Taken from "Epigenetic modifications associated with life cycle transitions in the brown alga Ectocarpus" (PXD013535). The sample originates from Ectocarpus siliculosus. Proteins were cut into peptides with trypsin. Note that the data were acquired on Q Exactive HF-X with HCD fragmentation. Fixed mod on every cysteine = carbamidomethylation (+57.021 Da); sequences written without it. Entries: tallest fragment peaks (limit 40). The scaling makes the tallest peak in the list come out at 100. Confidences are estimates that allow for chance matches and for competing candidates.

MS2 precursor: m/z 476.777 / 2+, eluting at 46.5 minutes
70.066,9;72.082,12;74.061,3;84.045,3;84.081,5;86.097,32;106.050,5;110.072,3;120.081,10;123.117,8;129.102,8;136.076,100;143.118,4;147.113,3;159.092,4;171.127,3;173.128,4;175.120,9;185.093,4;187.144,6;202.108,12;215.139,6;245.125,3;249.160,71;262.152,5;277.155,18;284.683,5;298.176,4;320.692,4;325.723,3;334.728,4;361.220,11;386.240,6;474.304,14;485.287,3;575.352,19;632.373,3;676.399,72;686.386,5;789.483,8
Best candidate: YLTTLVSR - almost certain, 99%
Modifications: none; Calculated mass: 951.5389 Da; Cleavages seen: 7 of 7; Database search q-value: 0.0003; Protein: Vesicle coat complex COPII, subunit SEC31 (SEC31, D8LBR5); Location: 932-939; Taxon: Ectocarpus siliculosus; Measured neutral mass: 951.539 Da; Order not shown by the fragments: none
Interpreted peaks:
imm(Y)	136.076
y6	676.399
a2	249.160
imm(L/I)	86.097
y5	575.352
b2	277.155
y4	474.304
imm(V)	72.082
y3	361.220
y1	175.120
y7	789.483
internal LT	215.139
y7-18^2+	386.240
internal LT-28	187.144
y2	262.152
y2-17	245.125
imm(T)	74.061